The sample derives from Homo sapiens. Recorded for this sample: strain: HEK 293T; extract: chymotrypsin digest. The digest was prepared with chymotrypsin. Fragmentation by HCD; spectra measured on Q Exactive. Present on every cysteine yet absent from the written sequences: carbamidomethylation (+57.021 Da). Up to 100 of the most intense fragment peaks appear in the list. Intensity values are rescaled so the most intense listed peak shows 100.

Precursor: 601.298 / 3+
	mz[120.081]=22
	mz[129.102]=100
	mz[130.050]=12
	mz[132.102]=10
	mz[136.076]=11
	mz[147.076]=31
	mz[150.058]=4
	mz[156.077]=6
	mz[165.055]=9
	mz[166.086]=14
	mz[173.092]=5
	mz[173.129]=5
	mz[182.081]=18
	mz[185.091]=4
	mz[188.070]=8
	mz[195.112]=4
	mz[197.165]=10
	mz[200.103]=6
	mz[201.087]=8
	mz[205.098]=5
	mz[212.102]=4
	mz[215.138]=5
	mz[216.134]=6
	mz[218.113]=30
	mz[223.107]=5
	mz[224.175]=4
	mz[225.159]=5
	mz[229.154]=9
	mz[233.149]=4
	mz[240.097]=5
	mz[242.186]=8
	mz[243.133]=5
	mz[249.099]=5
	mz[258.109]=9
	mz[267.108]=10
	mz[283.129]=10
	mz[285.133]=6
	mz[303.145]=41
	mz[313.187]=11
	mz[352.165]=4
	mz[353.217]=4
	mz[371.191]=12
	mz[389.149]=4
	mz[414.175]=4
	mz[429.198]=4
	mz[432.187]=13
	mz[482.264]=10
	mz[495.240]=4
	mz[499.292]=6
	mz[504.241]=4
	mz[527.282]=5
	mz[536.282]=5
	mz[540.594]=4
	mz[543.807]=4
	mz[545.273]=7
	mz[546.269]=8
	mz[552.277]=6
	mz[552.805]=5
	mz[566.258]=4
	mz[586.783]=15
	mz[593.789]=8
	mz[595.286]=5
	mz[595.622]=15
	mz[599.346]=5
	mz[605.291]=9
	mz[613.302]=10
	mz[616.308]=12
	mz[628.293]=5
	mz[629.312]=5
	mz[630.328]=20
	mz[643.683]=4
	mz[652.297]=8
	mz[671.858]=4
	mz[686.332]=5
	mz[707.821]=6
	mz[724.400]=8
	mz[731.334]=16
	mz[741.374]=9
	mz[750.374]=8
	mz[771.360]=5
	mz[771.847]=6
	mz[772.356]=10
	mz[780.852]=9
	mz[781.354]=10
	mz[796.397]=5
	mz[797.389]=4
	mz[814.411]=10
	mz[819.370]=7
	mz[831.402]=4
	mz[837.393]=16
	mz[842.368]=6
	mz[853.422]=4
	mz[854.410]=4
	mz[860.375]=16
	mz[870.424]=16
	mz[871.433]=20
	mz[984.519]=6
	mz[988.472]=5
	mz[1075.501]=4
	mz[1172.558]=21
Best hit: KLEQMPSKEDAIEHF - 0.99
PTMs: none
Calculated mass: 1800.8716 Da
Backbone bonds with an ion: 13 of 14
Source protein: Poly [ADP-ribose] polymerase 1 (PARP1, P09874)
Position in protein: 600-614
Taxon: Homo sapiens
Residues whose order the peaks leave open: E3-Q4
Assignments: 120.081 [immonium F] | 166.086 [y1] | 185.091 [int(PS)] | 215.138 [int(LE-28)] | 216.134 [int(SK)] | 224.175 [b2-18] | 225.159 [b2-17] | 240.097 [int(EQ-18)] | 242.186 [b2] | 243.133 [int(LE)] | 249.099 [int(EH-18)] | 258.109 [int(EQ)] | 267.108 [int(EH)] | 285.133 [y2-18] | 303.145 [y2] | 313.187 [int(PSK)] | 353.217 [b3-18] | 371.191 [int(LEQ)] | 389.149 [int(EQM)] | 414.175 [y3-18] | 429.198 [int(EDAI)] | 432.187 [y3] | 482.264 [b4-17] | 499.292 [b4] | 536.282 [b9^2] | 545.273 [y4] | 586.783 [y10^2] | 593.789 [b10^2] | 595.286 [parent-18^3] | 595.622 [parent-17^3] | 613.302 [b5-17] | 616.308 [y5] | 628.293 [int(PSKEDA)] | 629.312 [b11^2] | 630.328 [b5] | 652.297 [y11^2] | 707.821 [y12-17^2] | 731.334 [y6] | 741.374 [b13-18^2] | 750.374 [b13^2] | 771.847 [y13-18^2] | 772.356 [y13-18^2+i] | 780.852 [y13^2] | 781.354 [y13^2+i] | 796.397 [b7-18] | 797.389 [b7-17] | 814.411 [b7] | 837.393 [y14^2] | 842.368 [y7-18] | 860.375 [y7] | 988.472 [y8] | 1075.501 [y9] | 1172.558 [y10]